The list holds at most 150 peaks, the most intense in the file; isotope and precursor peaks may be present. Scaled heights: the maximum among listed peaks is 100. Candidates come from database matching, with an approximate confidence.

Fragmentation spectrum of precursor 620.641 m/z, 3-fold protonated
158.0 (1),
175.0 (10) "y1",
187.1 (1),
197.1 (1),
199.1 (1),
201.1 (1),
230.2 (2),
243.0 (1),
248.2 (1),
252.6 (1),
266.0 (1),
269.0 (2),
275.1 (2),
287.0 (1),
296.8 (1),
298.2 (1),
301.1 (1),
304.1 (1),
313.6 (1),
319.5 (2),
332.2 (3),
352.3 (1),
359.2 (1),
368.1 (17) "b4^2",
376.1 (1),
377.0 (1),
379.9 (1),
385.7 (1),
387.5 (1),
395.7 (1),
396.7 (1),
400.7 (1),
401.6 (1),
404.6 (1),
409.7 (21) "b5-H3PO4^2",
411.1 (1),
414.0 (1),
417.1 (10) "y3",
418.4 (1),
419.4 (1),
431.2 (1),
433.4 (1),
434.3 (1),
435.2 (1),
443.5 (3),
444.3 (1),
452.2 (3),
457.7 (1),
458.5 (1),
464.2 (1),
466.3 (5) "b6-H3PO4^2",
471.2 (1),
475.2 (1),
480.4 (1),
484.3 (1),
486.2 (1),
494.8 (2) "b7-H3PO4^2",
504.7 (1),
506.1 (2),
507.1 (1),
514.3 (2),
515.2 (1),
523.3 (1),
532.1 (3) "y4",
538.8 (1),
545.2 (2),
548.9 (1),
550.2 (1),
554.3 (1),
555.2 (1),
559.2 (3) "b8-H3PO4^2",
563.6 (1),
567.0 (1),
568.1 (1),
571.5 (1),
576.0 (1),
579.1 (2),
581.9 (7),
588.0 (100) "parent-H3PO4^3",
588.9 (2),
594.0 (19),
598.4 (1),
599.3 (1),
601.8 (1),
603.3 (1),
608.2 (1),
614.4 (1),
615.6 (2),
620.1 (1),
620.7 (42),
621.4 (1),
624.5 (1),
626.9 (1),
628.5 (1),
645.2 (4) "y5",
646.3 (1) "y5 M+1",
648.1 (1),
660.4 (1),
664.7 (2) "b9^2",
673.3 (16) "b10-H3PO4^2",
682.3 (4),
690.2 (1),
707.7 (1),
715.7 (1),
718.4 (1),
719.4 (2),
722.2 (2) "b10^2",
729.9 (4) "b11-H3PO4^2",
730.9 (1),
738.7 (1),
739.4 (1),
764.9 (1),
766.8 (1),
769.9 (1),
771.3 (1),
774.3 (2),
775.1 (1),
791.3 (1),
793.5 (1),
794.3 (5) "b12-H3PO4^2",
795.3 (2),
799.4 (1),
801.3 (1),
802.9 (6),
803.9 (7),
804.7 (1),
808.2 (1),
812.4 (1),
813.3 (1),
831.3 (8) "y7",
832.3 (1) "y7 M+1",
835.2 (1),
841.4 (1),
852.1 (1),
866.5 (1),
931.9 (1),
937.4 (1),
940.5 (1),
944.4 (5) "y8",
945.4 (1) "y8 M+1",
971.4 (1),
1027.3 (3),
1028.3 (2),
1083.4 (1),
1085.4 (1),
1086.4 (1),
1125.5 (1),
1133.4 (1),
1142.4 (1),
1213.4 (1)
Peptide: (tmt)-YRADT(ph)LGELDLER - confident, 99%
Calculated mass: 1858.9029 Da
Bonds covered: 7 of 12
Precursor neutral mass: 1858.901 Da

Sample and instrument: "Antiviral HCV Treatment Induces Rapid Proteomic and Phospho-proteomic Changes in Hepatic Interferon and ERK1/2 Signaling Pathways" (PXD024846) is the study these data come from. The origin of the sample is Homo sapiens. The sample: material: liver biopsy; clinical group: chronic hepatitis C virus infection; treatment: before and after direct-acting antiviral therapy mixed in TMT plex. Recorded on Orbitrap Fusion. Fragment masses are of low resolution, good to about 0.5 m/z.